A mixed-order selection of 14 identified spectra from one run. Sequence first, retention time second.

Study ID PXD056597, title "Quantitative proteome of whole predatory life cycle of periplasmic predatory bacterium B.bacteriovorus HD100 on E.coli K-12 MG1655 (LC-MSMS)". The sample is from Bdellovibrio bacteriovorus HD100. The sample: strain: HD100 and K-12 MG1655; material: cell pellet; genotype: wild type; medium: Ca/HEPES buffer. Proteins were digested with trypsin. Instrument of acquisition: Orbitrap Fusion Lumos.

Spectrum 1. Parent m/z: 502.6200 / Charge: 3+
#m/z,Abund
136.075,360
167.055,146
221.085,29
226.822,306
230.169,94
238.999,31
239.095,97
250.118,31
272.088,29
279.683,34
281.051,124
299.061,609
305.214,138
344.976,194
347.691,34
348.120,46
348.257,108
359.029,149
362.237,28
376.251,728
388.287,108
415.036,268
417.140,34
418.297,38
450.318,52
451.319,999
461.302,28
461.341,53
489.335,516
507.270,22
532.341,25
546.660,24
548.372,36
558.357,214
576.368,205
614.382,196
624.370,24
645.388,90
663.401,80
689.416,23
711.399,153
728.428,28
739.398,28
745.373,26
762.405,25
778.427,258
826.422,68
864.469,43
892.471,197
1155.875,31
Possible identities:
* (+304.21)-ALSSDNYK(+304.21): secure
Peak identities: 136.075 imm. Y | 305.214 cleaved tag | 348.257 a1 | 376.251 b1 | 451.319 y1 | 461.341 a2 | 489.335 b2 | 548.372 a3 | 558.357 b3-H2O | 576.368 b3 | 614.382 y2 | 645.388 b4-H2O | 663.401 b4 | 711.399 y3-NH3 | 728.428 y3 | 778.427 b5 | 826.422 y4-NH3 | 864.469 a6 | 892.471 b6
Recorded at 49.2 min

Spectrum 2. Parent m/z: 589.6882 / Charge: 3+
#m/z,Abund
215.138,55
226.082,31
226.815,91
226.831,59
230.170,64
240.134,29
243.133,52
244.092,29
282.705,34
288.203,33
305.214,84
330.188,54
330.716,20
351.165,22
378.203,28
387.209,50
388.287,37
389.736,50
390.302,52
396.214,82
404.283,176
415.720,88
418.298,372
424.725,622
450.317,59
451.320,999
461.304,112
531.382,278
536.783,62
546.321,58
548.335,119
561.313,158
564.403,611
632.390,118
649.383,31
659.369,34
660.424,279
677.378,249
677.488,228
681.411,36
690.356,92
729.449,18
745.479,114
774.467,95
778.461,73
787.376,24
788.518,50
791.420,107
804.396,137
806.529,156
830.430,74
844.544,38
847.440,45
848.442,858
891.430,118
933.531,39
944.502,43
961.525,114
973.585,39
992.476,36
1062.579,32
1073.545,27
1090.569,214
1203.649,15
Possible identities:
* (+304.21)-VGSENGLELLK(+304.21): secure
Peak identities: 215.138 int(LE-CO) | 226.082 int(EN-H2O) | 243.133 int(LE) | 244.092 int(EN) | 282.705 y2++ | 305.214 cleaved tag | 404.283 b1 | 451.320 y1 | 461.304 b2 | 548.335 b3 | 564.403 y2 | 649.383 a4 | 659.369 b4-H2O | 677.378 b4 | 677.488 y3 | 788.518 y4-H2O | 791.420 b5 | 806.529 y4 | 830.430 b6-H2O | 848.442 b6 | 933.531 a7 | 944.502 b7-NH3 | 961.525 b7 | 1062.579 a8 | 1073.545 b8-NH3 | 1090.569 b8 | 1203.649 b9
Probably mixed in: (+304.21)-LLENTSNESWLR, charge 3, m/z 589.32; its peaks: 288.203 y2 | 531.382 b2 | 561.313 y4 | 660.424 b3 | 690.356 y5 | 774.467 b4 | 804.396 y6 | 891.430 y7 | 992.476 y8
Recorded at 75.2 min

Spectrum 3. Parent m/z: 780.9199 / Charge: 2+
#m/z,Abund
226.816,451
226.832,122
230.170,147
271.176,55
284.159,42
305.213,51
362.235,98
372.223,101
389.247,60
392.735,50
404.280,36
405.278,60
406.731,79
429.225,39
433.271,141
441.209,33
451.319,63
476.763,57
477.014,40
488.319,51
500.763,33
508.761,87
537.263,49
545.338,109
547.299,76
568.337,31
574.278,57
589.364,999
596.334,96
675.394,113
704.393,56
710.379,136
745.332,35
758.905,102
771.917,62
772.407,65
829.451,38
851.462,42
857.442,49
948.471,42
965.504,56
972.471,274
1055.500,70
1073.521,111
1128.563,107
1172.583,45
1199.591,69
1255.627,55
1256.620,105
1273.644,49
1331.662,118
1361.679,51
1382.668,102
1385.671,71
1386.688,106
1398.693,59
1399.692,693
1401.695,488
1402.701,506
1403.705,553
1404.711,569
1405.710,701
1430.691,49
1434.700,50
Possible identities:
* (+304.21)-GAYNFDTVTLR: secure
Peak identities: 271.176 y2-NH3 | 305.213 cleaved tag | 362.235 b1 | 372.223 y3-NH3 | 389.247 y3 | 405.278 a2 | 433.271 b2 | 488.319 y4 | 568.337 a3 | 589.364 y5 | 596.334 b3 | 704.393 y6 | 710.379 b4 | 771.917 parent-H2O++ | 772.407 parent-NH3++ | 829.451 a5 | 851.462 y7 | 857.442 b5 | 948.471 y8-NH3 | 965.504 y8 | 972.471 b6 | 1055.500 b7-H2O | 1073.521 b7 | 1128.563 y9 | 1172.583 b8 | 1199.591 y10 | 1255.627 b9-H2O | 1256.620 b9-NH3 | 1273.644 b9
Recorded at 66.8 min

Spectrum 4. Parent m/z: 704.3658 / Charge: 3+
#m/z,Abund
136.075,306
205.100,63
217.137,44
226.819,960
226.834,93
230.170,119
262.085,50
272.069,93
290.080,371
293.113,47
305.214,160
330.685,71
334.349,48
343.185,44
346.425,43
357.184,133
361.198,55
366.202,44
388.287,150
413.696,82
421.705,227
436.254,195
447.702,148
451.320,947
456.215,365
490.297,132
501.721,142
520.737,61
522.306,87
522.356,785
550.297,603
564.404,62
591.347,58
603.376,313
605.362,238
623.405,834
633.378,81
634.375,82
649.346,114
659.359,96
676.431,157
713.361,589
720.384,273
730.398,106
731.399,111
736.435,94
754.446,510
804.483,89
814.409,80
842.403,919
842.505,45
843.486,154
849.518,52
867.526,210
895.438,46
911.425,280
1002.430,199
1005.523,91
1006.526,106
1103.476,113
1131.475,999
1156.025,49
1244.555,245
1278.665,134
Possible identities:
* (+304.21)-MNYEC(+57.02)EILMTAK(+304.21): secure
Peak identities: 136.075 imm. Y | 262.085 int(EC(+57.02)-CO) | 272.069 int(EC(+57.02)-H2O) | 290.080 int(EC(+57.02)) | 293.113 int(YE) | 305.214 cleaved tag | 436.254 b1 | 451.320 y1 | 522.306 a2 | 522.356 y2 | 550.297 b2 | 623.405 y3 | 713.361 b3 | 736.435 y4-H2O | 754.446 y4 | 814.409 a4 | 842.403 b4 | 849.518 y5-H2O | 867.526 y5 | 1002.430 b5 | 1103.476 a6 | 1131.475 b6 | 1244.555 b7
Recorded at 78.4 min

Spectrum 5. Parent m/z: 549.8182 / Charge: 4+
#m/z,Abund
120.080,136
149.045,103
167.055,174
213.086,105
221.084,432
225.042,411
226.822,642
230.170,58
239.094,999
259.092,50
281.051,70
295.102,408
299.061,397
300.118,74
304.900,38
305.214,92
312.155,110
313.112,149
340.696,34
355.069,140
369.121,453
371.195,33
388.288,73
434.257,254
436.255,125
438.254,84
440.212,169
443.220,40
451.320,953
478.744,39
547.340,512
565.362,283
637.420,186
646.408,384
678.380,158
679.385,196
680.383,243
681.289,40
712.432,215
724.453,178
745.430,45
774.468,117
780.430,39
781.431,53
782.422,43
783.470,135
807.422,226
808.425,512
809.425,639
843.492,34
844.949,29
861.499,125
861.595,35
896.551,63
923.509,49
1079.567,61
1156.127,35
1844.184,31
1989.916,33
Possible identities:
* (+304.21)-ELVQSPDVQIAFNK(+304.21): secure
Peak identities: 120.080 imm. F | 300.118 int(SPD) | 305.214 cleaved tag | 312.155 int(PDV) | 434.257 b1 | 440.212 int(PDVQ) | 451.320 y1 | 547.340 b2 | 565.362 y2 | 646.408 b3 | 712.432 y3 | 774.468 b4 | 783.470 y4 | 843.492 b5-H2O | 861.499 b5 | 896.551 y5
Recorded at 76.8 min

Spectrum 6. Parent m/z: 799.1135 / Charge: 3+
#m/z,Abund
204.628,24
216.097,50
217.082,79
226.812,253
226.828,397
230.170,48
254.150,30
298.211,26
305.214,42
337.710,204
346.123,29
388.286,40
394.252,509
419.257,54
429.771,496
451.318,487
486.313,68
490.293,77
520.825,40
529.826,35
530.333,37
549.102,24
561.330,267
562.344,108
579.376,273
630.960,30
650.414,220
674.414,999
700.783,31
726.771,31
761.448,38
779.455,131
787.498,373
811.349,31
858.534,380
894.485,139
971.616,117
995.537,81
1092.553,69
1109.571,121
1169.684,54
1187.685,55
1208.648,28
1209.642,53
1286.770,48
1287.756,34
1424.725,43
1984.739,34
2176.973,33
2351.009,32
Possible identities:
* (+304.21)-NAALIALSEVNTDEAQK(+304.21): secure
Peak identities: 216.097 int(NT) | 217.082 int(SE) | 298.211 int(ALI) | 305.214 cleaved tag | 346.123 int(TDE) | 419.257 b1 | 451.318 y1 | 490.293 b2 | 561.330 b3 | 579.376 y2 | 650.414 y3 | 674.414 b4 | 761.448 y4-H2O | 779.455 y4 | 787.498 b5 | 858.534 b6 | 894.485 y5 | 971.616 b7 | 995.537 y6 | 1092.553 y7-NH3 | 1109.571 y7 | 1169.684 b9-H2O | 1187.685 b9 | 1208.648 y8 | 1286.770 b10 | 1424.725 y10
Recorded at 79.5 min

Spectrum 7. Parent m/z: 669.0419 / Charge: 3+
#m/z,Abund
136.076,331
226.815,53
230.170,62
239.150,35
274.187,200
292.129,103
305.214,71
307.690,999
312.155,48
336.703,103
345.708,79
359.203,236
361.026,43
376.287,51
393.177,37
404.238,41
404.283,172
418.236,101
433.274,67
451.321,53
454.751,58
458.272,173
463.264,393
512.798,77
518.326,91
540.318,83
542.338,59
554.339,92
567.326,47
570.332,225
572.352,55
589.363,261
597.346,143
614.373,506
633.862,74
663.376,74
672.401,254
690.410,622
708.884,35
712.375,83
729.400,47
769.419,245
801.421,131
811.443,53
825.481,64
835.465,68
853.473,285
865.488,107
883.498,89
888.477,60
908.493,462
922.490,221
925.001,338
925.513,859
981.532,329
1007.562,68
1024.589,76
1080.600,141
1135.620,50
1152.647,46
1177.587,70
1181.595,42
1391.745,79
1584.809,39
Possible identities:
* (+304.21)-VGGATYQVPVDVRPSR: secure
Peak identities: 136.076 imm. Y | 292.129 int(YQ) | 305.214 cleaved tag | 307.690 y5++ | 312.155 int(PVD) | 359.203 y3 | 376.287 a1 | 393.177 int(TYQ) | 404.283 b1 | 454.751 y8-NH3++ | 463.264 y8++ | 512.798 y9++ | 518.326 b3 | 567.326 int(PVDVR) | 589.363 b4 | 597.346 y5-NH3 | 614.373 y5 | 672.401 b5-H2O | 690.410 b5 | 708.884 y12++ | 712.375 y6-NH3 | 729.400 y6 | 801.421 y15++ | 811.443 y7-NH3 | 825.481 a6 | 835.465 b6-H2O | 853.473 b6 | 908.493 y8-NH3 | 925.513 y8 | 981.532 b7 | 1007.562 y9-NH3 | 1024.589 y9 | 1080.600 b8 | 1135.620 y10-NH3 | 1152.647 y10 | 1391.745 b11 | 1584.809 y15-NH3
Recorded at 56.0 min

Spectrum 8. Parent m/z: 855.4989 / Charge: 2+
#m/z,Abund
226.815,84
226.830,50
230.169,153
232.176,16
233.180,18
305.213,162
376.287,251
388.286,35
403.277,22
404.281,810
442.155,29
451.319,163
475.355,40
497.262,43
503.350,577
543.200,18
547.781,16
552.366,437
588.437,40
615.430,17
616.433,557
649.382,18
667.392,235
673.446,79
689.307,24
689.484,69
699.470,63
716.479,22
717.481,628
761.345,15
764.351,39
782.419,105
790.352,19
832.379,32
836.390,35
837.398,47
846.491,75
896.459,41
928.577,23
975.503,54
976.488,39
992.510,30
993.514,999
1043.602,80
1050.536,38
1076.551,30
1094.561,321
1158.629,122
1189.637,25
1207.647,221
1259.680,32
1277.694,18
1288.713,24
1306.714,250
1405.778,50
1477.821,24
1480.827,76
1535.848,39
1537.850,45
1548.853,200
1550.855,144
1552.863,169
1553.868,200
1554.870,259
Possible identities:
* (+304.21)-VVLTPNDDTK(+304.21): secure
Peak identities: 305.213 cleaved tag | 376.287 a1 | 404.281 b1 | 442.155 int(PNDD) | 451.319 y1 | 475.355 a2 | 497.262 y6++ | 503.350 b2 | 543.200 int(PNDDT) | 547.781 y7++ | 552.366 y2 | 588.437 a3 | 616.433 b3 | 649.382 y3-H2O | 667.392 y3 | 689.484 a4 | 699.470 b4-H2O | 717.481 b4 | 782.419 y4 | 846.491 parent-H2O++ | 896.459 y5 | 928.577 b6 | 975.503 y6-H2O | 976.488 y6-NH3 | 993.514 y6 | 1043.602 b7 | 1076.551 y7-H2O | 1094.561 y7 | 1158.629 b8 | 1189.637 y8-H2O | 1207.647 y8 | 1259.680 b9 | 1288.713 y9-H2O | 1306.714 y9
Recorded at 58.1 min

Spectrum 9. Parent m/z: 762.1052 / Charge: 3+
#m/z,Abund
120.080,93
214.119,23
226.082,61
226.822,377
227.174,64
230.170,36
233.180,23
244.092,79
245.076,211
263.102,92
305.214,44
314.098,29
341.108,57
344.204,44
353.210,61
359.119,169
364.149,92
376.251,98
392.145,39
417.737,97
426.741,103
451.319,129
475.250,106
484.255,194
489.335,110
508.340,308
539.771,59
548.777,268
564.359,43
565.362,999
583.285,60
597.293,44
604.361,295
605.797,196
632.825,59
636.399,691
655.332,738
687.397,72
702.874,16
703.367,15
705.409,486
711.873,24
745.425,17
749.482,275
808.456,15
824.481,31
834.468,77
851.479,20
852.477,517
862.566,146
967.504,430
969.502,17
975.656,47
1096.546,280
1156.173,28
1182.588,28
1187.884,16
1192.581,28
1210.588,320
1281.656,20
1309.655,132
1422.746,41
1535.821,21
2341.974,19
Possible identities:
* (+304.21)-ALDTFDENVILIAGGK(+304.21): secure
Peak identities: 120.080 imm. F | 214.119 int(NV) | 226.082 int(EN-H2O) | 227.174 int(IL) | 244.092 int(EN) | 245.076 int(DE) | 263.102 int(FD) | 305.214 cleaved tag | 341.108 int(DEN-H2O) | 359.119 int(DEN) | 364.149 int(DTF) | 376.251 b1 | 392.145 int(FDE) | 451.319 y1 | 489.335 b2 | 508.340 y2 | 565.362 y3 | 604.361 b3 | 636.399 y4 | 687.397 b4-H2O | 705.409 b4 | 749.482 y5 | 824.481 a5 | 834.468 b5-H2O | 852.477 b5 | 862.566 y6 | 967.504 b6 | 975.656 y7 | 1096.546 b7 | 1182.588 a8 | 1192.581 b8-H2O | 1210.588 b8 | 1281.656 a9 | 1309.655 b9 | 1422.746 b10 | 1535.821 b11
Recorded at 88.9 min

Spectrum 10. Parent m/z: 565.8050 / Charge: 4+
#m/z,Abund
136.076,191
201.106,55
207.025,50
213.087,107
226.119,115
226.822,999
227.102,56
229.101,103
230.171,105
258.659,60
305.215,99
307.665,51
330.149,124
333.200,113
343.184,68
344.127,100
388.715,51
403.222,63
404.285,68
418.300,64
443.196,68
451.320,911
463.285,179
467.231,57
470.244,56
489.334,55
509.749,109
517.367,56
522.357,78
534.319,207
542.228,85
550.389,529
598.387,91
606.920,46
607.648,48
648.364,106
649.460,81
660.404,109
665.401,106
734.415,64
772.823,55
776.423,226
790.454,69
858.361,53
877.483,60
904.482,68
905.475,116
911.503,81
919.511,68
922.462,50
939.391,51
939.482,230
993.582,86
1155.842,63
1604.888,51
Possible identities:
* (+304.21)-GTANQYPMTPDMVVK(+304.21): secure
Peak identities: 136.076 imm. Y | 305.215 cleaved tag | 330.149 int(PMT) | 344.127 int(PDM) | 443.196 int(PDMV) | 451.320 y1 | 463.285 b2 | 534.319 b3 | 542.228 int(PMTPD) | 550.389 y2 | 648.364 b4 | 649.460 y3 | 776.423 b5 | 922.462 b6-NH3 | 939.482 b6
Recorded at 69.0 min

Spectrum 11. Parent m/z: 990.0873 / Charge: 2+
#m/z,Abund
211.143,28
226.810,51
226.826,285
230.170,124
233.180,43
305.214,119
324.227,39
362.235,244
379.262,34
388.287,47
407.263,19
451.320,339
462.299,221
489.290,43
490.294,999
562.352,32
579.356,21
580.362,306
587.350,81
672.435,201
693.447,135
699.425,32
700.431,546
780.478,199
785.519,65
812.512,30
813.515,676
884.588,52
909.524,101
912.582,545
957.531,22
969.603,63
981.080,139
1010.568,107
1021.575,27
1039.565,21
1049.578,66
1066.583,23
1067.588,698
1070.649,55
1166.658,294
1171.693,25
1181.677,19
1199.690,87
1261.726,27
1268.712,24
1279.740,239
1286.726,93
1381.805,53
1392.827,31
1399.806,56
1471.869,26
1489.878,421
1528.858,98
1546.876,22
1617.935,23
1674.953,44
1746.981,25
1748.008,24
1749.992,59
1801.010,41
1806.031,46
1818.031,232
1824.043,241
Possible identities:
* (+304.21)-GQPILVGTESIEK(+304.21): secure
Peak identities: 211.143 int(PI) | 305.214 cleaved tag | 324.227 int(PIL) | 362.235 b1 | 451.320 y1 | 462.299 a2 | 490.294 b2 | 562.352 y2-H2O | 580.362 y2 | 587.350 b3 | 672.435 a4 | 693.447 y3 | 700.431 b4 | 780.478 y4 | 785.519 a5 | 813.515 b5 | 884.588 a6 | 909.524 y5 | 912.582 b6 | 969.603 b7 | 981.080 parent-H2O++ | 1010.568 y6 | 1049.578 y7-H2O | 1067.588 y7 | 1070.649 b8 | 1166.658 y8 | 1171.693 a9 | 1181.677 b9-H2O | 1199.690 b9 | 1261.726 y9-H2O | 1268.712 b10-H2O | 1279.740 y9 | 1286.726 b10 | 1381.805 b11-H2O | 1392.827 y10 | 1399.806 b11 | 1471.869 y11-H2O | 1489.878 y11 | 1528.858 b12 | 1617.935 y12
Recorded at 68.5 min

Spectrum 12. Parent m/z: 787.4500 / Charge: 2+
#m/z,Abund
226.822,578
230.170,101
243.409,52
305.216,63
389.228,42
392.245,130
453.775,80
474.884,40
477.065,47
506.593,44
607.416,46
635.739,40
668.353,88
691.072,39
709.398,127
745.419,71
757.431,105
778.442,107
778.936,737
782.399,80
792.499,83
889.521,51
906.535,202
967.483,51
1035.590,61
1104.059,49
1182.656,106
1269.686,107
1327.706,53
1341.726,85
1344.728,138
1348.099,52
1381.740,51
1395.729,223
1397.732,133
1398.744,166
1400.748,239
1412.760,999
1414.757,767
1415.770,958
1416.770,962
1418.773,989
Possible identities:
* (+304.21)-SFENANK(+304.21)R: secure
Peak identities: 305.216 cleaved tag | 392.245 b1 | 453.775 y5++ | 607.416 y2 | 668.353 b3 | 778.442 parent-H2O++ | 778.936 parent-NH3++ | 782.399 b4 | 792.499 y4 | 889.521 y5-NH3 | 906.535 y5 | 967.483 b6 | 1035.590 y6 | 1182.656 y7
Recorded at 37.6 min

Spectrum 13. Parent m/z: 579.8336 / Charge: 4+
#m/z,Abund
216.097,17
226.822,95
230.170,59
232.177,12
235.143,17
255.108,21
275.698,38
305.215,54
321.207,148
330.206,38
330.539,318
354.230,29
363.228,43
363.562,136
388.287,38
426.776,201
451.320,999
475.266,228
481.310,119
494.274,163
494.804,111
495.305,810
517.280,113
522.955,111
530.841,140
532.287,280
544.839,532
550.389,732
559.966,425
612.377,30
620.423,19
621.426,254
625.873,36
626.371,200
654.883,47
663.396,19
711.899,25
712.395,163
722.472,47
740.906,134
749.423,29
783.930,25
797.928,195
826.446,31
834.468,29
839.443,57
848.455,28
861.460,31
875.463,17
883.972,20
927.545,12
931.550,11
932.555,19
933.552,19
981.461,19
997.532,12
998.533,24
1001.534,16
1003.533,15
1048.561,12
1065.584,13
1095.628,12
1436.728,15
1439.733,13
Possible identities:
* (+304.21)-DK(+304.21)HVYGDGNTAVK(+304.21): secure
Peak identities: 216.097 int(NT) | 275.698 y2++ | 305.215 cleaved tag | 330.539 b3+++ | 363.562 b4+++ | 426.776 b2++ | 451.320 y1 | 475.266 b7+++ | 494.274 b8+++ | 495.305 b3++ | 532.287 b9+++ | 544.839 b4++ | 550.389 y2 | 621.426 y3 | 626.371 b5++ | 654.883 b6++ | 712.395 b7++ | 722.472 y4 | 740.906 b8++ | 797.928 b9++ | 839.443 b10-H2O++ | 848.455 b10++ | 875.463 b11-NH3++ | 883.972 b11++ | 1048.561 y8-NH3 | 1065.584 y8
Recorded at 42.7 min

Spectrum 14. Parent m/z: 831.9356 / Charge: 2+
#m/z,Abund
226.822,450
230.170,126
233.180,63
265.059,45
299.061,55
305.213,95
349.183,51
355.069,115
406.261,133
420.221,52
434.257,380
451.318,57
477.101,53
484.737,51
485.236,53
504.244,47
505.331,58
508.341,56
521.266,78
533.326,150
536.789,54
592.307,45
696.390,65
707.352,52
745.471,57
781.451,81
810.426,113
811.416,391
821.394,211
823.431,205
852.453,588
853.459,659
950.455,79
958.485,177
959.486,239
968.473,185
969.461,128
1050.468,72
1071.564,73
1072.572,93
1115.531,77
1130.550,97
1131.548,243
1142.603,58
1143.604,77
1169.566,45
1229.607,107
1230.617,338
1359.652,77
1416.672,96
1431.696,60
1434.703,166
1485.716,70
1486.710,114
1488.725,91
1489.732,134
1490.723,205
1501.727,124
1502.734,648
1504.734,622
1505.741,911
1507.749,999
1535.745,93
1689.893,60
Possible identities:
* (+304.21)-EVYDFLATASSR: secure
Peak identities: 305.213 cleaved tag | 349.183 y3 | 406.261 a1 | 420.221 y4 | 434.257 b1 | 504.244 y5-NH3 | 505.331 a2 | 521.266 y5 | 533.326 b2 | 592.307 y6 | 696.390 b3 | 811.416 b4 | 823.431 parent-NH3++ | 852.453 y8 | 950.455 y9-NH3 | 958.485 b5 | 1071.564 b6 | 1072.572 b6 isotope | 1130.550 y10 | 1142.603 b7 | 1143.604 b7 isotope | 1229.607 y11
Recorded at 80.2 min